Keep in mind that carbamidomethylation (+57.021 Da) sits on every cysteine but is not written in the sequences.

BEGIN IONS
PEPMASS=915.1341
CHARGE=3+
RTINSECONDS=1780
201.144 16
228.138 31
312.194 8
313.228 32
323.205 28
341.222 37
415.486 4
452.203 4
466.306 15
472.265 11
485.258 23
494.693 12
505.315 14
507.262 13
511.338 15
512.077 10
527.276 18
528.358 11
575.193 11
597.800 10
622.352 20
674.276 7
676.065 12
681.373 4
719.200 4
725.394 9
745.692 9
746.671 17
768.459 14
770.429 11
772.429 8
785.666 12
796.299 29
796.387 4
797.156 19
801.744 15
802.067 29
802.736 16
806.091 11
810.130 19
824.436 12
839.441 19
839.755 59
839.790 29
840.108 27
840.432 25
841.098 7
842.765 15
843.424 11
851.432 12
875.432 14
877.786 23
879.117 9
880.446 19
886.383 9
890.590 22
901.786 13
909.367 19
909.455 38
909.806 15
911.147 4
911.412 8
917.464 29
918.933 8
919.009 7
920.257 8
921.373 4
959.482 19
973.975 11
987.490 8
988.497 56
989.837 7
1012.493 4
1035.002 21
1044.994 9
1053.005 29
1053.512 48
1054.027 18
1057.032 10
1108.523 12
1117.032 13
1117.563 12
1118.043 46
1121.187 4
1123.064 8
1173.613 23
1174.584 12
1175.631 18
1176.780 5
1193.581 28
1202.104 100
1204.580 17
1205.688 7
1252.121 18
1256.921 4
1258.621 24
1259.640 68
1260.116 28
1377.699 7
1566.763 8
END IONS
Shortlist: {"NIIGLQMGTNKFASQQGMTAYGTRR": "90%"}
Modifications: none
Molecular formula: C116H191N37O36S2
Neutral mass: 2742.380 Da
Order taken from the database: N1-I2, G4-L5, G8-N10, K11-Q16, G17-M18, T19-R25
Assignments: y7+ = 824.436; y9+ = 1012.493; y15++ = 851.432; y18++ = 987.490; y19++ = 1053.005; y20++ = 1117.032; y22++ = 1202.104; y23++ = 1258.621; b2+ = 228.138; b3+ = 341.222; b7+ = 770.429; y4-NH3+ = 472.265; y20-NH3++ = 1108.523; y22-NH3++ = 1193.581; b3-H2O+ = 323.205; b6-NH3+ = 622.352; a3+ = 313.228; precursor-NH3+++ = 909.455; y19++ isotope = 1053.512

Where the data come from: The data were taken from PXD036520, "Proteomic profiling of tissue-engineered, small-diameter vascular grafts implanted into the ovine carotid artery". Sample species: Ovis aries. Protein cleavage by trypsin. The mass spectrometer used for acquisition was timsTOF Pro.